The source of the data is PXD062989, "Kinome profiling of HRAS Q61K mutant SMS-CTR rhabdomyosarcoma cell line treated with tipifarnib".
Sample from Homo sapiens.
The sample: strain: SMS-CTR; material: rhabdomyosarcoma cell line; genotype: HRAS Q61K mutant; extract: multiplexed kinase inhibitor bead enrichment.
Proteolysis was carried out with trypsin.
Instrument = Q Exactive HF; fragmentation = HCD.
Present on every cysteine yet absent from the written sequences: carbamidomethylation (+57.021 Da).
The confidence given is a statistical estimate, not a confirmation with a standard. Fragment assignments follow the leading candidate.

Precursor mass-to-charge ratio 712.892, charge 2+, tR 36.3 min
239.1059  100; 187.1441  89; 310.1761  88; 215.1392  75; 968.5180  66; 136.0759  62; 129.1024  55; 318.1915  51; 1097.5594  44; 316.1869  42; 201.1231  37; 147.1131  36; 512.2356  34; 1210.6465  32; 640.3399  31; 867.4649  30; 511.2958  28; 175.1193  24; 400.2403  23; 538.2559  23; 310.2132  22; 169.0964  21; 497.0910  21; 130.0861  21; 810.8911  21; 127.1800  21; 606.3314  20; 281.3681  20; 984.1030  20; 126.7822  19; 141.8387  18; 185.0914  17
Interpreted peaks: 147.1131 [y_1] | 511.2958 [y_4] | 640.3399 [y_5] | 867.4649 [y_7] | 968.5180 [y_8] | 1097.5594 [y_9] | 1210.6465 [y_10] | 215.1392 [b_2] | 129.1024 [y_1-H2O] | 130.0861 [y_1-NH3] | 310.2132 [b_3-H2O] | 187.1441 [a_2]
Proposed sequence: ITLETNIEHNLK (confident)
Bonds covered: 7 of 11
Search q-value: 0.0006
Protein match: STE20-like serine/threonine-protein kinase (SLK, Q9H2G2)
Taxon: Homo sapiens
Neutral mass: 1423.769 Da
Termini: one end was not made by the enzyme